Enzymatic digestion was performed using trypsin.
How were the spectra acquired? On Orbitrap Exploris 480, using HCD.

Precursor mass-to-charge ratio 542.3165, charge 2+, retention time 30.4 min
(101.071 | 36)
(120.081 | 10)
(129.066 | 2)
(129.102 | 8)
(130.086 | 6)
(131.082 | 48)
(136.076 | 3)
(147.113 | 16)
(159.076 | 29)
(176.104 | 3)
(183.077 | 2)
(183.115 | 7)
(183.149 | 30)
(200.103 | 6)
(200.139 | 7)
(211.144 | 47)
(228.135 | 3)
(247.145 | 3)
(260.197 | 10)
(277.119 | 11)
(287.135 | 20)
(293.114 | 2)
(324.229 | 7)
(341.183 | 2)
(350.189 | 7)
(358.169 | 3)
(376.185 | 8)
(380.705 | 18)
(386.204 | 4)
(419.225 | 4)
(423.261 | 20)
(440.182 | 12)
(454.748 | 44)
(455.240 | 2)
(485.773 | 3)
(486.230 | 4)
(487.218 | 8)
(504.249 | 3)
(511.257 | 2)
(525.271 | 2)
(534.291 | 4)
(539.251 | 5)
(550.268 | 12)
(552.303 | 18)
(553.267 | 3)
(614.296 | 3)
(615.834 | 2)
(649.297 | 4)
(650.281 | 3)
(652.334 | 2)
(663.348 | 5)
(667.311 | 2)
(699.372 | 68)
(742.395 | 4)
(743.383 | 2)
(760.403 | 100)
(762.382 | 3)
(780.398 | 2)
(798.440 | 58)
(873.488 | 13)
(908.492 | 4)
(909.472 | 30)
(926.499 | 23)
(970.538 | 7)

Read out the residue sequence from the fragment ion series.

Precursor m/z 542.3165, charge 2+, neutral mass 1082.618 Da.

y series read C-terminus first; origin at water plus a proton (19.018):
y1 147.113: +128.095 = K
y ion 419.225: +272.112 = a gap, left open
y ion 550.268: +131.043 = M
y ion 663.348: +113.080 = L/I
y ion 760.403: +97.055 = P
y ion 873.488: +113.085 = L/I
y ion 970.538: +97.050 = P
The gap from the last y ion to the whole peptide (MH+) is 113.09, which corresponds to L/I

In the b series, reading runs from the N-terminus and begins at a proton (1.007):
b2 211.144: +210.137 = a gap (could be L/I + P, in either order)
b3 324.229: +113.085 = L/I

The steps fix LPLPLM[272.112]K, where a mass stands for residues that they leave open. L is written for L/I.

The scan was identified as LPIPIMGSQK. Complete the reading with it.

GSQ weighs 272.112, for the gap of 272.112.
Its calculated mass is 1082.616 Da, and the precursor gives 1082.618.

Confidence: 99%
Interpreted peaks: imm Q 101.071; y1-H2O+ 129.102; y1-NH3+ 130.086; y1+ 147.113; a2+ 183.149; b2+ 211.144; b3+ 324.229; y7++ 380.705; y4+ 419.225; y9++ 485.773; y5+ 550.268; internal PIMGSQ 614.296; y6+ 663.348; y7-H2O+ 742.395; y7-NH3+ 743.383; y7+ 760.403; y8+ 873.488; y9+ 970.538
Likely interfering peptide: SAQVFEYLK (2+, m/z 542.79): b2+ 159.076; y2+ 260.197; b3+ 287.135; b4+ 386.204; y3+ 423.261; y4+ 552.303; y5+ 699.372; y6+ 798.440; y7+ 926.499